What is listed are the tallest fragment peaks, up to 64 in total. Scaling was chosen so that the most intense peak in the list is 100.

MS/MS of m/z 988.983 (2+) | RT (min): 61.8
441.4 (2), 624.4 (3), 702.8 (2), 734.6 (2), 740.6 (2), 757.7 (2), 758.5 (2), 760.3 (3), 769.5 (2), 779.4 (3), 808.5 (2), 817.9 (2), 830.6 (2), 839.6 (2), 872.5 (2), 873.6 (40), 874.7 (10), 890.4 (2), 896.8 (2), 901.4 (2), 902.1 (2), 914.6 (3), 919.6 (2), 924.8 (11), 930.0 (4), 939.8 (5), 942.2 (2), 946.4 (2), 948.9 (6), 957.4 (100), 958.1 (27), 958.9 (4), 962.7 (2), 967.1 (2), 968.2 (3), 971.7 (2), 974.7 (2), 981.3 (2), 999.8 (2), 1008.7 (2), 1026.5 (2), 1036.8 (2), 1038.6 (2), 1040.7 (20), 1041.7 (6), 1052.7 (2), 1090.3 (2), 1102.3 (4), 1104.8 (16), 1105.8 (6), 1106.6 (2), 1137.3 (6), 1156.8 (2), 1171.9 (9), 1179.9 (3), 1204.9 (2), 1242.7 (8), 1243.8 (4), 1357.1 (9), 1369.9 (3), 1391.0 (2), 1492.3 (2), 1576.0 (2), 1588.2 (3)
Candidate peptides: {"GIGRGFGLDGSPEM(ox)VQNAR": "90%"}
Modified residues: oxidation on M14; Formula: C82H133N27O28S; Share of listed intensity explained: 20%; Bond coverage: 2 of 18; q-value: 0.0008; Observed mass: 1975.951 Da; Order not fixed by the main ion series: G1-D9, G10-E13, M14-R19
Peak labels:
y6 734.6
b9 873.6
b9 iso1 874.7
b11-H2O 999.8
y10 1104.8
y10 iso1 1105.8
y15-H2O 1576.0

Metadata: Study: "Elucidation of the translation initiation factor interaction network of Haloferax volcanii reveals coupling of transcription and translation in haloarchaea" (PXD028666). organism=Haloferax volcanii. Protein cleavage by trypsin. Fragmentation by CID; spectra measured on LTQ Orbitrap Velos. Fragment m/z values are accurate only to about 0.5.